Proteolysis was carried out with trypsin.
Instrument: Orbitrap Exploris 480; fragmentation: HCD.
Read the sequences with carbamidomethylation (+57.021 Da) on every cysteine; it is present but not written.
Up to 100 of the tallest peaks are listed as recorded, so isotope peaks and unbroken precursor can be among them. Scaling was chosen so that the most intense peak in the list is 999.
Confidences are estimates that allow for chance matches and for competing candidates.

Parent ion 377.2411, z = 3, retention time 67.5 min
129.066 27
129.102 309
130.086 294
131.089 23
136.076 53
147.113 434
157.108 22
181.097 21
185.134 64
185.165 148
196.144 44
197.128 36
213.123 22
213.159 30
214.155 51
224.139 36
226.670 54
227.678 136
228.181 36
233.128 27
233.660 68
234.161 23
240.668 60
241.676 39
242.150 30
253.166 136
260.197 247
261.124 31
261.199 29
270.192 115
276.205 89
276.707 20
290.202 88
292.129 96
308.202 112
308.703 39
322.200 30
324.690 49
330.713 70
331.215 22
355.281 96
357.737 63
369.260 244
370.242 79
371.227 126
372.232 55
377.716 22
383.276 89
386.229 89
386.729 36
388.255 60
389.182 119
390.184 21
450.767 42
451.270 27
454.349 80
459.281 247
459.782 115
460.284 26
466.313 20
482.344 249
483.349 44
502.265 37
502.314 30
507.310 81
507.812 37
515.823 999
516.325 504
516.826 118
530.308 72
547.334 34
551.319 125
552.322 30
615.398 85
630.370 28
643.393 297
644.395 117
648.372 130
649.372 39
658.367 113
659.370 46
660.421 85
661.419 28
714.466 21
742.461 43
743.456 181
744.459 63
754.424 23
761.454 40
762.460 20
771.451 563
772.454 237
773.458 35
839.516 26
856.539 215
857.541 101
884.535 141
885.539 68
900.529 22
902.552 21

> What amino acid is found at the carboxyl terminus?
Lysine, K.

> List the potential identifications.
VLRLPYQIK (confidence 99%)

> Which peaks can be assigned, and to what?
mz,ion
515.823,y8^2
516.325,y8^2 isotope
147.113,y1
129.102,y1-H2O
130.086,y1-NH3
482.344,b4
260.197,y2
459.281,y7^2
369.260,b3
185.165,a2
648.372,y5
371.227,y3-NH3
551.319,y4
389.182,internal PYQ
516.826,y8^2 2nd isotope
459.782,y7^2 isotope
270.192,internal LR
292.129,internal YQ
383.276,internal LRL
290.202,b5^2
507.310,y8-NH3^2
454.349,a4
370.242,y3-H2O
530.308,internal RLPY
185.134,b3^2
388.255,y3
372.232,y3-NH3 isotope
136.076,imm Y
214.155,internal QI-CO
324.690,y5^2
483.349,b4 isotope
742.461,b6
450.767,y7-NH3^2
761.454,y6
241.676,b4^2
649.372,y5 isotope
507.812,y8-NH3^2 isotope
502.265,internal LPYQ
261.124,internal PY
552.322,y4 isotope
242.150,internal QI
213.159,b2
261.199,y2 isotope
233.128,internal PY-CO
451.270,y7-NH3^2 isotope
460.284,y7^2 2nd isotope
131.089,y1-NH3 isotope
900.529,y7-NH3
714.466,a6
390.184,internal PYQ isotope
762.460,y6 isotope

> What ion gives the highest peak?
Ion: y8^2. m/z: 515.823. Corresponds to the last 8 residues (LRLPYQIK), charge 2+.

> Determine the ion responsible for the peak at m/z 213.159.
Identity of m/z 213.159: b2 - the first 2 residues (VL), charge 1+.